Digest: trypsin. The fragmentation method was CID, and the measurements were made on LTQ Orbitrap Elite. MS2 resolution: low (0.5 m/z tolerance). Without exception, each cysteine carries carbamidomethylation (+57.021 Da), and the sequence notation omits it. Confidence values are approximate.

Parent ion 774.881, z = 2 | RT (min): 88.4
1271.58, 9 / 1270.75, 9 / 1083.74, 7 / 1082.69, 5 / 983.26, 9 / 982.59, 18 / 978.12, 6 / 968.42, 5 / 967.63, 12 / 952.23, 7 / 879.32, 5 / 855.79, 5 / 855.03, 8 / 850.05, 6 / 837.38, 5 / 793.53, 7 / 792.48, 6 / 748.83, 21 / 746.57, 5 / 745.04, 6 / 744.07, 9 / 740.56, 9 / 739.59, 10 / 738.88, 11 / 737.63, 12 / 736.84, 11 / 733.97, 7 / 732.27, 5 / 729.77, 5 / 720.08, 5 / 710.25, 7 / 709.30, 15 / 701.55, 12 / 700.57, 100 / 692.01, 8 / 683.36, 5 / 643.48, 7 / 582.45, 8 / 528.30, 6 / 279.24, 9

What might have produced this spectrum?
* ALSQQDGGPLDSTFI (very high)

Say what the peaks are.
279.24: y2+; 528.30: b5+; 582.45: y5+; 643.48: b6+; 683.36: b7-NH3+; 700.57: b7+; 701.55: b7+ 13C; 792.48: y7+; 837.38: b9-NH3+; 967.63: b10+; 1082.69: b11+; 1270.75: b13+; 1271.58: b13+ 13C

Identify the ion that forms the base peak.
Peak at m/z 700.57, assigned b7+: the first 7 residues (ALSQQDG), charge 1+.

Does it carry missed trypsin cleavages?
None were missed.

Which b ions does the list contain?
b5, b6, b7, b10, b11 and b13.

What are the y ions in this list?
y2, y5 and y7.